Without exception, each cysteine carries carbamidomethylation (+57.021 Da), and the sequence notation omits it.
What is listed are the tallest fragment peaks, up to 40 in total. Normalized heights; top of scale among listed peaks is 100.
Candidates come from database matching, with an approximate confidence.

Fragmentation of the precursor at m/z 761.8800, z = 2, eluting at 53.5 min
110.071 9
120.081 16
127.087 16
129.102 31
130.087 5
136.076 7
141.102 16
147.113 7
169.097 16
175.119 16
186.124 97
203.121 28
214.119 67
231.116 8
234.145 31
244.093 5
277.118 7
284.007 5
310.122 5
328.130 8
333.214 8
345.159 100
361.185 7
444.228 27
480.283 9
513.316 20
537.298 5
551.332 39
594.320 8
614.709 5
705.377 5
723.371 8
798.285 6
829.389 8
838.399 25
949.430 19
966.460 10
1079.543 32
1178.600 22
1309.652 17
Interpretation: NVMVLQDENFVSK (0.99)
PTMs: none
Calculated monoisotopic mass: 1521.7497 Da
Error: -2.8 ppm
Bond coverage: 11 of 12
Protein: Spermatogenesis-associated protein 24 (SPATA24, Q86W54)
Residues: 38-50
Species: Homo sapiens
Precursor neutral mass: 1521.745 Da
Order not shown by the fragments: N1-V2
Fragment annotation: {"y1": 147.113, "y2": 234.145, "y3": 333.214, "y4": 480.283, "y5": 594.320, "y6": 723.371, "y7": 838.399, "y8": 966.460, "y9": 1079.543, "y10": 1178.600, "y11": 1309.652, "b2": 214.119, "b3": 345.159, "b4": 444.228, "y1-H2O": 129.102, "y1-NH3": 130.087, "y8-NH3": 949.430, "b3-NH3": 328.130, "a2": 186.124, "internal VM-CO": 203.121, "internal VM": 231.116, "internal QD": 244.093, "internal NFV": 361.185, "immonium F": 120.081}

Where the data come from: Sample origin: Homo sapiens. Proteolytic enzyme: trypsin. The spectra were recorded with HCD fragmentation.